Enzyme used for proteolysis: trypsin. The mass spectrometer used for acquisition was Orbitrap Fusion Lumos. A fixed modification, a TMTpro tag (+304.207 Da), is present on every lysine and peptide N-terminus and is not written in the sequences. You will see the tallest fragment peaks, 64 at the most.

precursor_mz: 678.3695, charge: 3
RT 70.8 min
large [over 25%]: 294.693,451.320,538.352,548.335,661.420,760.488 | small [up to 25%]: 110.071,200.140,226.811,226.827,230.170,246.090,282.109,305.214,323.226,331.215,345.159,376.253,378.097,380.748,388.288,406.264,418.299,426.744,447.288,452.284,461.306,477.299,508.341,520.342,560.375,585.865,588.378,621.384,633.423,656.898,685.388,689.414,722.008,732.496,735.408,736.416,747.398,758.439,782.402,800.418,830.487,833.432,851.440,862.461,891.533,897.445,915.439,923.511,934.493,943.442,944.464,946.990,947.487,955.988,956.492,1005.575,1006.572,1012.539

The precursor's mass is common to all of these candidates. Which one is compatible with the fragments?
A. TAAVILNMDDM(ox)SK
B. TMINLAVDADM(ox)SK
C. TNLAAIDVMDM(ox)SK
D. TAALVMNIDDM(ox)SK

D

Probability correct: 0.99
Interpreted peaks: 246.090: internal-MN; 305.214: tag ion; 345.159: internal-VMN; 378.097: internal-DDM(ox); 406.264: b1; 451.320: y1; 477.299: b2; 520.342: a3; 538.352: y2; 548.335: b3; 633.423: a4; 661.420: b4; 685.388: y3; 732.496: a5; 736.416: y4-CH4SO; 760.488: b5; 782.402: y4-H2O; 800.418: y4; 851.440: y5-CH4SO; 891.533: b6; 915.439: y5; 1005.575: b7; 1006.572: b7 13C